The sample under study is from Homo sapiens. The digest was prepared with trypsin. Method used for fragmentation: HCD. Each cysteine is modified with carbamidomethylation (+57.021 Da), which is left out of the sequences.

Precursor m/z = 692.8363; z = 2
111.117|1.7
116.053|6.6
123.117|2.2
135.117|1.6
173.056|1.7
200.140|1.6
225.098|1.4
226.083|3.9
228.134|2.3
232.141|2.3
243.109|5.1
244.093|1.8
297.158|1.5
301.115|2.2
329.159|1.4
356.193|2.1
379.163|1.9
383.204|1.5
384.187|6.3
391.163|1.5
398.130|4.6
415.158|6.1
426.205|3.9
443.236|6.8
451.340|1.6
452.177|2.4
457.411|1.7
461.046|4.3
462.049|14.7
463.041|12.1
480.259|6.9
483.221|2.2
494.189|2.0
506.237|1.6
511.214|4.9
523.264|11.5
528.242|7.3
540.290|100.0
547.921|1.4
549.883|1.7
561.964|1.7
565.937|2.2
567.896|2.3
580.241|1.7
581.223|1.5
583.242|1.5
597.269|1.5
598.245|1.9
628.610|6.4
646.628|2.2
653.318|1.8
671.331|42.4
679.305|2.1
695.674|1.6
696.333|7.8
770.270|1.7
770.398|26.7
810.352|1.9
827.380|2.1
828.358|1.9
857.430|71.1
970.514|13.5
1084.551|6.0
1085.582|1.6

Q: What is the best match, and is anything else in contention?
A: GDQNLSVMPPNGR
ID confidence: 0.99

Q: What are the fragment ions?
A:
173.056 → b2+
200.140 → int(NL-CO)
228.134 → int(NL)
232.141 → y2+
243.109 → int(QN)
244.093 → int(DQ)
301.115 → b3+
329.159 → y3-NH3+
356.193 → int(QNL)
398.130 → b4-NH3+
415.158 → b4+
443.236 → y4+
511.214 → b5-NH3+
523.264 → y5-NH3+
528.242 → b5+
540.290 → y5+
597.269 → b6-H2O+
598.245 → b6-NH3+
671.331 → y6+
696.333 → b7-H2O+
770.398 → y7+
827.380 → b8-H2O+
828.358 → b8-NH3+
857.430 → y8+
970.514 → y9+
1084.551 → y10+

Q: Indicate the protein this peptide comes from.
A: p53-regulated apoptosis-inducing protein 1 (TP53AIP1, Q9HCN2), residues 27 to 39.

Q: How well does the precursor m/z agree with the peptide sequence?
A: m/z (calc) = 692.8355; error = +1.1 ppm.

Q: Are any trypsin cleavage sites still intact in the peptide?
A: It has none.